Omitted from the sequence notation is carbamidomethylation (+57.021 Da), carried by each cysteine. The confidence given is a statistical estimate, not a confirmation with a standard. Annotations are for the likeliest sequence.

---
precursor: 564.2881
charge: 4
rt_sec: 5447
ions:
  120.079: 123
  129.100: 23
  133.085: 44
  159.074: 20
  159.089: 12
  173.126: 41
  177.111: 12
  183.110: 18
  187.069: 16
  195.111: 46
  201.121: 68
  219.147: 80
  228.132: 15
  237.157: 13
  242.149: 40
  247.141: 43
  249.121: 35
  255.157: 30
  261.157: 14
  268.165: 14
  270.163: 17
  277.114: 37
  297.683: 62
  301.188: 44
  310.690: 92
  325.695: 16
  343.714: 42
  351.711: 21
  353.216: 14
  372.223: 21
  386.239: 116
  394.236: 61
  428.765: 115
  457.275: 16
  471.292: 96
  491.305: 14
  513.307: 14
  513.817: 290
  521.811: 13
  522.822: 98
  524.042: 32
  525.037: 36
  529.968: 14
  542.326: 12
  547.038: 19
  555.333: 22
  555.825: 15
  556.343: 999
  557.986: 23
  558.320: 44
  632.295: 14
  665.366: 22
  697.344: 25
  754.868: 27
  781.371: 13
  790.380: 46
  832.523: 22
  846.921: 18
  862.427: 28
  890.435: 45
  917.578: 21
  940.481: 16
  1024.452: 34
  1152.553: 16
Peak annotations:
* 120.079 = immonium F
* 129.100 = y1-H2O
* 219.147 = a2
* 247.141 = b2
* 632.295 = y10-NH3++
* 665.366 = y5
* 697.344 = y11++
* 754.868 = y12++
* 781.371 = y13-H2O++
* 790.380 = y13++
* 846.921 = y14++
* 890.435 = y15++
* 1024.452 = y8
* 1152.553 = y9
Rank 1: VFEVSLADLQKDEDQSFRK [90%]
Chemical formula: C99H156N26O34
Monoisotopic mass: 2253.1277 Da
Precursor error: -2.0 ppm
Bonds covered: 9 of 18
Observed mass: 2253.123 Da
Order not fixed by the main ion series: V1-F2, E3-V4, L9-Q10, D12-D14, Q15-K19

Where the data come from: Recorded for this sample: organism: Nicotiana benthamiana. The digestion used trypsin. Data were collected with HCD fragmentation on Orbitrap Exploris 480.